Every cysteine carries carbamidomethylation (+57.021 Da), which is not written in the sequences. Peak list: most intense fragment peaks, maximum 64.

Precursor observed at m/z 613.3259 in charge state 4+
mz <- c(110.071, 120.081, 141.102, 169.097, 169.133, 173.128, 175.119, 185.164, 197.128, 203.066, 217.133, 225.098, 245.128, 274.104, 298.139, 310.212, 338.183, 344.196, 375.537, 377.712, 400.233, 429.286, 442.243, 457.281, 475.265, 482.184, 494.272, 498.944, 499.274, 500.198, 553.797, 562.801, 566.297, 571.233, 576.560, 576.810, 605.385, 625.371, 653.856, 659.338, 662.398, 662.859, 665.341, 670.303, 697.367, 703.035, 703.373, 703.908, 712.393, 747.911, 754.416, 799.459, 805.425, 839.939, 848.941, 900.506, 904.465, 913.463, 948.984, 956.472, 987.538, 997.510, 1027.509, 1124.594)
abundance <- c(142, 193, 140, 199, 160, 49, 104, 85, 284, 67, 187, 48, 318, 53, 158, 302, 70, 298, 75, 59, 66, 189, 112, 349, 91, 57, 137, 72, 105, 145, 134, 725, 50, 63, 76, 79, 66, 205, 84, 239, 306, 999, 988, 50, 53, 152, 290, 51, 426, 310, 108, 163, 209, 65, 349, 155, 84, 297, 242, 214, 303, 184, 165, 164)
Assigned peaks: y1 +R = 175.119; y6 = 662.398; y7 +H = 799.459; y7^2+ = 400.233; y8 +T = 900.506; y9 +S = 987.538; y9^2+ = 494.272; y10 +H = 1124.594; y10^2+ = 562.801; y10^3+ = 375.537; y12^2+ +TV = 662.859; y12^3+ = 442.243; y13^2+ +V = 712.393; y13^3+ = 475.265; y14^2+ +A = 747.911; y14^3+ = 498.944; y15^2+ +D = 805.425; y16^2+ +S = 848.941; y16^3+ = 566.297; y17^2+ +E = 913.463; y18^2+ +A = 948.984; y19^2+ +P = 997.510; y19^3+ = 665.341; y20^3+ +L = 703.035; y22^4+ +PV = 576.560; b2 +FP = 245.128; b3 +V = 344.196; b4 +L = 457.281; b6 +PA = 625.371; b7 +E = 754.416; b9 +SD = 956.472; b10 +A = 1027.509; y10-H2O^2+ = 553.797; y12-H2O^2+ = 653.856; y16-H2O^2+ = 839.939; y17-H2O^2+ = 904.465; a2 = 217.133; a4 = 429.286; int(PA-CO) = 141.102; int(PA) = 169.097; int(PV-CO) = 169.133; int(PV) = 197.128; int(SD) = 203.066; int(HS) = 225.098; int(SDA) = 274.104; int(PAE) = 298.139; int(PVL) = 310.212; int(TVH) = 338.183; int(PAESD) = 500.198; int(PAESDA) = 571.233; immonium H = 110.071; immonium F = 120.081; y14^3+ 13C = 499.274; y22^4+ 13C = 576.810; y20^3+ 13C = 703.373
Best candidate: FPVLPAESDAVTVHSTHGGFLIR (0.95); PFVLPAESDAVTVHSTHGGFLIR (0.05)
Mods: none; Chemical formula: C112H172N30O32; Calculated mass: 2449.2754 Da; Error: -0.4 ppm; Cleavages seen: 17 of 22; Measured neutral mass: 2449.274 Da; Order not shown by the fragments: T12-V13, G18-I22

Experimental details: Sample conditions: run type: standard. Fragmentation used: HCD. Source: synthetic peptides.